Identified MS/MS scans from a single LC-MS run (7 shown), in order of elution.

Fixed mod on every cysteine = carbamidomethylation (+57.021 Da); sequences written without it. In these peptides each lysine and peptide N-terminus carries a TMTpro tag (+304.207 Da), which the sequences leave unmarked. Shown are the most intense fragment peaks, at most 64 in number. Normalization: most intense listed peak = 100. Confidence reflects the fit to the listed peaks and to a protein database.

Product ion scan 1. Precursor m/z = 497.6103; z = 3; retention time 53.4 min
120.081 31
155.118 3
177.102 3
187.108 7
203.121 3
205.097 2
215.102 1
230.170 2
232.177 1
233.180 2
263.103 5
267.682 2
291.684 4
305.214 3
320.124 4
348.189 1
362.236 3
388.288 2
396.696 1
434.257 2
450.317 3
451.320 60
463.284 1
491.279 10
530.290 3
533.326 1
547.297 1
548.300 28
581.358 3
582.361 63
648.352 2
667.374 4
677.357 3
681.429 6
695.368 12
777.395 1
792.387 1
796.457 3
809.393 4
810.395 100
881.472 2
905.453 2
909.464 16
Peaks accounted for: 451.320 y1; 582.361 y2; 291.684 y2^2; 681.429 y3; 796.457 y4; 362.236 b1; 491.279 b2; 548.300 b3; 695.368 b4; 810.395 b5; 909.464 b6; 530.290 b3-18; 677.357 b4-18; 792.387 b5-18; 463.284 a2; 667.374 a4; 881.472 a6; 177.102 internal-GF-28; 187.108 internal-DV-28; 205.097 internal-GF; 215.102 internal-DV; 263.103 internal-FD; 320.124 internal-GFD; 120.081 imm(F); 305.214 tag ion
Putative peptide: GEGFDVMK
How sure: firm, 99%

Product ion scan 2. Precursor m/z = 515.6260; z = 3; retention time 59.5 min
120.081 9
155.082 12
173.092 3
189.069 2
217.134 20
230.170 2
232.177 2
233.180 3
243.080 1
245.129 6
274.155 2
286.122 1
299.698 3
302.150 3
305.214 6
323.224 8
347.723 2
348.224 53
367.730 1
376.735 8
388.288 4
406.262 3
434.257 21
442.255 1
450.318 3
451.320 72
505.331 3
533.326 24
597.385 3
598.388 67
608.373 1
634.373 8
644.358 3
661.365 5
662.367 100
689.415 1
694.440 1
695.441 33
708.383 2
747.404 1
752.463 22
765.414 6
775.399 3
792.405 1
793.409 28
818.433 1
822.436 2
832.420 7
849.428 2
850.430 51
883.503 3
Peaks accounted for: 451.320 y1; 598.388 y2; 299.698 y2^2; 695.441 y3; 348.224 y3^2; 752.463 y4; 376.735 y4^2; 883.503 y5; 442.255 y5^2; 434.257 b1; 533.326 b2; 662.367 b3; 793.409 b4; 850.430 b5; 644.358 b3-18; 775.399 b4-18; 832.420 b5-18; 406.262 a1; 505.331 a2; 634.373 a3; 765.414 a4; 822.436 a5; 155.082 internal-GP; 189.069 internal-MG; 217.134 internal-PF-28; 245.129 internal-PF; 286.122 internal-MGP; 302.150 internal-GPF; 120.081 imm(F); 305.214 tag ion
Putative peptide: EVEMGPFK
How sure: firm, 99%

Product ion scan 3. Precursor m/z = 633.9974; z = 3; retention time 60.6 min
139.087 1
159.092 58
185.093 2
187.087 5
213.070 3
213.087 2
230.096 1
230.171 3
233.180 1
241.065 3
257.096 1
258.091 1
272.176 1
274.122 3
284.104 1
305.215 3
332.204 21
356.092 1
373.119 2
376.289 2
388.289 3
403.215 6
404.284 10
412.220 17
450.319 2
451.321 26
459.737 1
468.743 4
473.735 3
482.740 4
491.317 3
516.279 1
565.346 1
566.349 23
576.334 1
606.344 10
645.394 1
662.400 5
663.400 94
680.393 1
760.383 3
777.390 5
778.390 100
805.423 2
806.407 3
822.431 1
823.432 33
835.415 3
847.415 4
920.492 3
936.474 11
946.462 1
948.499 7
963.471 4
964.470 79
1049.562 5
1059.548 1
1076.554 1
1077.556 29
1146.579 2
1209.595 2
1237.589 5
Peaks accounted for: 451.321 y1; 566.349 y2; 663.400 y3; 332.204 y3^2; 823.432 y4; 412.220 y4^2; 404.284 b1; 491.317 b2; 606.344 b3; 778.390 b5; 964.470 b6; 1077.556 b7; 1237.589 b8; 645.394 y3-18; 805.423 y4-18; 806.407 y4-17; 403.215 y4-18^2; 760.383 b5-18; 946.462 b6-18; 1059.548 b7-18; 376.289 a1; 936.474 a6; 1049.562 a7; 1209.595 a8; 185.093 internal-PD-28; 213.087 internal-PD; 230.096 internal-CP-28; 258.091 internal-CP; 274.122 internal-IC; 373.119 internal-CPD; 159.092 imm(W); 305.215 tag ion
Putative peptide: VSDGDWICPDK
How sure: firm, 99%

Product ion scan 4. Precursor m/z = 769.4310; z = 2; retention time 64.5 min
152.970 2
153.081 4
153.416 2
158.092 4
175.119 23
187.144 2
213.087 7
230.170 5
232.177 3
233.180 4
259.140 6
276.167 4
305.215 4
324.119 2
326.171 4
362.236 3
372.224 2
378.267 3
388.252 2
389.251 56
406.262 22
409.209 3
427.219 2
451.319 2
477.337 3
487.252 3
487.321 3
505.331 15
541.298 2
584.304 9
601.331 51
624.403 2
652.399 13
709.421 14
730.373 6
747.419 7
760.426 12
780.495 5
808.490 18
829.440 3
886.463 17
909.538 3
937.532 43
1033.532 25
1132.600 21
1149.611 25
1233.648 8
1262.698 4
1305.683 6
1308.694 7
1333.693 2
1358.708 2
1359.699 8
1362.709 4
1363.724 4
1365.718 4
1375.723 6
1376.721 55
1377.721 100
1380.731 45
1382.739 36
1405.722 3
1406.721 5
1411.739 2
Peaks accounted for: 175.119 y1; 276.167 y2; 389.251 y3; 601.331 y5; 730.373 y6; 829.440 y7; 886.463 y8; 1033.532 y9; 1132.600 y10; 406.262 b1; 505.331 b2; 652.399 b3; 709.421 b4; 808.490 b5; 937.532 b6; 1149.611 b8; 1262.698 b9; 158.092 y1-17; 259.140 y2-17; 372.224 y3-17; 487.252 y4-17; 584.304 y5-17; 487.321 b2-18; 378.267 a1; 477.337 a2; 624.403 a3; 780.495 a5; 909.538 a6; 760.426 precursor-18^2; 213.087 internal-PD; 326.171 internal-VEP; 427.219 internal-PDLT; 305.215 tag ion
Putative peptide: TVFGVEPDLTR
How sure: firm, 99%

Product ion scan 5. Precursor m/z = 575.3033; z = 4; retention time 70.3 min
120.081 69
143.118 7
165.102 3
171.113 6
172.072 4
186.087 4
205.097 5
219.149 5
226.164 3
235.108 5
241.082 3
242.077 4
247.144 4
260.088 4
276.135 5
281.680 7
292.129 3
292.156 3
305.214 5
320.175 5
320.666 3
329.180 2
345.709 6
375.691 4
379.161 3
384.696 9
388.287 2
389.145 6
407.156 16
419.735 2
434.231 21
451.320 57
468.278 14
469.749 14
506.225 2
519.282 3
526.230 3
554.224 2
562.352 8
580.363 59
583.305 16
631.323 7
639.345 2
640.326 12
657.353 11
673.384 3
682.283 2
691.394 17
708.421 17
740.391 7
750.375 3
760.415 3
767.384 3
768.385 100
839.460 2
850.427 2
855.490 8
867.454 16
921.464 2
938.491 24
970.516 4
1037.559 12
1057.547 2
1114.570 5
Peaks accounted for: 451.320 y1; 226.164 y1^2; 580.363 y2; 708.421 y3; 855.490 y4; 970.516 y5; 1057.547 y6; 1114.570 y7; 631.323 y8^2; 468.278 b1; 583.305 b2; 640.326 b3; 768.385 b4; 867.454 b5; 938.491 b6; 1037.559 b7; 562.352 y2-18; 281.680 y2-18^2; 691.394 y3-17; 345.709 y3-18^2; 419.735 y4-17^2; 750.375 b4-18; 850.427 b5-17; 921.464 b6-17; 740.391 a4; 839.460 a5; 143.118 internal-VA-28; 171.113 internal-VA; 186.087 internal-GQ; 205.097 internal-FG; 219.149 internal-VF-28; 242.077 internal-GSD-18; 247.144 internal-VF; 260.088 internal-GSD; 276.135 internal-FQ; 292.129 internal-FGS; 407.156 internal-FGSD; 120.081 imm(F); 305.214 tag ion
Putative peptide: YDGQVAVFGSDFQEK
How sure: firm, 99%

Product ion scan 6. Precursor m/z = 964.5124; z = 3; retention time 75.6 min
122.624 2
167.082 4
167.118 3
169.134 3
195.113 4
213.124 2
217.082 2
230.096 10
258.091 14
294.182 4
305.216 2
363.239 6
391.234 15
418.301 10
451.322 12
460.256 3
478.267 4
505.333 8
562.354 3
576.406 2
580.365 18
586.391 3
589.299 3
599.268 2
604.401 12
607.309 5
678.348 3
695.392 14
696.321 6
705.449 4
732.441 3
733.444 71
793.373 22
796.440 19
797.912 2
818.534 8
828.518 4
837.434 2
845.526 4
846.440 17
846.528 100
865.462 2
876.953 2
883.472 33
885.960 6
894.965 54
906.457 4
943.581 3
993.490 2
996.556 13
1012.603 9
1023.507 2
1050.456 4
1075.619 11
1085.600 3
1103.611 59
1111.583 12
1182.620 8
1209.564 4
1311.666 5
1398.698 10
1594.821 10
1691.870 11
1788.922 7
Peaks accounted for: 451.322 y1; 580.365 y2; 695.392 y3; 796.440 y4; 883.472 y5; 996.556 y6; 1111.583 y7; 1182.620 y8; 1311.666 y9; 1398.698 y10; 1594.821 y12; 797.912 y12^2; 1691.870 y13; 846.440 y13^2; 1788.922 y14; 894.965 y14^2; 1023.507 y16^2; 418.301 b1; 505.333 b2; 604.401 b3; 733.444 b4; 846.528 b5; 943.581 b6; 1103.611 b7; 562.354 y2-18; 865.462 y5-18; 837.434 y13-18^2; 885.960 y14-18^2; 586.391 b3-18; 828.518 b5-18; 1085.600 b7-18; 576.406 a3; 705.449 a4; 818.534 a5; 1075.619 a7; 167.118 internal-PP-28; 195.113 internal-PP; 217.082 internal-SE; 230.096 internal-PC-28; 258.091 internal-PC; 294.182 internal-PPV; 391.234 internal-PPPV; 478.267 internal-PPPVS; 599.268 internal-PVSEAD; 607.309 internal-PPPVSE; 305.216 tag ion
Putative peptide: LSVEIPCPPPVSEADLSTDEK
How sure: firm, 99%

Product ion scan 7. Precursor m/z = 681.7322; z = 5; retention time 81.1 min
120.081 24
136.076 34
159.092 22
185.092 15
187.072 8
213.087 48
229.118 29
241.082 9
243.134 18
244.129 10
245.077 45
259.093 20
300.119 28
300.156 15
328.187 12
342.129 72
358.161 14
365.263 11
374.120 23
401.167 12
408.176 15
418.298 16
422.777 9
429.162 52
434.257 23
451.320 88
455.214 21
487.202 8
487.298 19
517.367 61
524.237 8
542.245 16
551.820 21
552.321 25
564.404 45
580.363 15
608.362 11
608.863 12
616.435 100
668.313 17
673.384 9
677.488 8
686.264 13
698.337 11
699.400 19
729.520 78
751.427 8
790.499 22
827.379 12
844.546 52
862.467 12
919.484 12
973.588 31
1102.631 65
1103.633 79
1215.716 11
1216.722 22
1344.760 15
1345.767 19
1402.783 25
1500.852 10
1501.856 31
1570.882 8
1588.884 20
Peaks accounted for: 451.320 y1; 580.363 y2; 751.427 y4; 434.257 b1; 699.400 b4; 862.467 b5; 919.484 b6; 120.081 imm(F); 136.076 imm(Y); 159.092 imm(W)
Putative peptide: EPPAYGPM[+15.9949]CDILWSDPLEDFGNEK
How sure: good, 90%

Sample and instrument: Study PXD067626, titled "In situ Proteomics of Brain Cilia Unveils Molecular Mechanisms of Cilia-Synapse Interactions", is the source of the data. The sample originates from Mus musculus. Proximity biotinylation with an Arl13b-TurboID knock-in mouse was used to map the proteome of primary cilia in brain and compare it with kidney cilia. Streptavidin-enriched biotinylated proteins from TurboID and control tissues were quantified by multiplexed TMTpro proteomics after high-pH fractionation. The digesting enzyme was trypsin. Note that fragmentation was by HCD.